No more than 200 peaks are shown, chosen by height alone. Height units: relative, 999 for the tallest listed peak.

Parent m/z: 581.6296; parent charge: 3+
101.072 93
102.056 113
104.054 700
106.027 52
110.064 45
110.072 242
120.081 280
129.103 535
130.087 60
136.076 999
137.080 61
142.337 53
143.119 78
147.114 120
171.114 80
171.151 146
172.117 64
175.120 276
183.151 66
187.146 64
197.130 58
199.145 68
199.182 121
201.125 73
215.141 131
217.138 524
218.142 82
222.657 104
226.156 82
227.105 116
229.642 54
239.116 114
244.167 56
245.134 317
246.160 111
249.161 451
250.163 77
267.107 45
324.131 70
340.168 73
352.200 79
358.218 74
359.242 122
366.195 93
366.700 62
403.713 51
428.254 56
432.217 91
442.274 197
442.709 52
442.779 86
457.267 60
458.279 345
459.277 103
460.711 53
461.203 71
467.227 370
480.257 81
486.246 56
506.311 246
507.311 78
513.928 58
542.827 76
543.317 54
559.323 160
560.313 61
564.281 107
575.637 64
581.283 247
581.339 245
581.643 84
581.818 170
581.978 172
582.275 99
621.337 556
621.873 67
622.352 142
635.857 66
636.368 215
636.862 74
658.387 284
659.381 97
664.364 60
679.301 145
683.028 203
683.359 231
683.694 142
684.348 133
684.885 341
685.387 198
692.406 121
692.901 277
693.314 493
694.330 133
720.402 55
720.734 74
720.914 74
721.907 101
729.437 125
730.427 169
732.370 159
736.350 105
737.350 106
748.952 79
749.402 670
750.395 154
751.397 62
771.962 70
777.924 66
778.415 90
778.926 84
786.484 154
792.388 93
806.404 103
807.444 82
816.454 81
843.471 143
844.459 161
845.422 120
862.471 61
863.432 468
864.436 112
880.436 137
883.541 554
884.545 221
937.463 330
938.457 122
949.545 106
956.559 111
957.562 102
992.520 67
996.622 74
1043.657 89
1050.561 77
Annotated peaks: 175.120 [y1], 246.160 [y2], 359.242 [y3], 506.311 [y4], 621.337 [y5], 749.402 [y6], 880.436 [y7], 937.463 [y8], 239.116 [b2], 352.200 [b3], 467.227 [b4], 564.281 [b5], 806.404 [b7], 403.713 [b7 2+], 863.432 [b8], 432.217 [b8 2+], 732.370 [y6-NH3], 366.195 [y6-H2O 2+], 845.422 [b8-H2O], 778.415 [a7], 101.072 [Q immonium], 102.056 [E immonium], 104.054 [M immonium], 110.072 [H immonium], 120.081 [F immonium], 366.700 [y6-H2O 2+ M+1], 507.311 [y4 M+1], 864.436 [b8 M+1]
What it could be:
* THIDPELGMQDFIAR (confident)
Chemical formula: C76H119N21O24S | Theoretical neutral mass: 1741.8458 Da | Source protein: Succinate--CoA ligase [ADP-forming] subunit beta (sucC, A0A8S0WFY4) | Protein positions: 136-150 | Neutral mass: 1741.867 Da | Stretches of unproven order: T1-H2, E6-L7
Likely co-fragmented peptide: YIGEHHFAPGSMLPKVEAALR, 4+, precursor 581.56. Ions: 559.323 [y5], 786.484 [y7], 883.541 [y8], 996.622 [y9]

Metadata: Sample origin: Acididesulfobacillus acetoxydans. Experimental condition: strain: DSM 29876; material: cells; medium: anoxic basal medium with glycerol and yeast extract; time: mid-exponential phase; treatment: nitrate as electron acceptor (20 mM nitrate). Enzyme used for proteolysis: trypsin. Instrument: Orbitrap Exploris 480; fragmentation: HCD.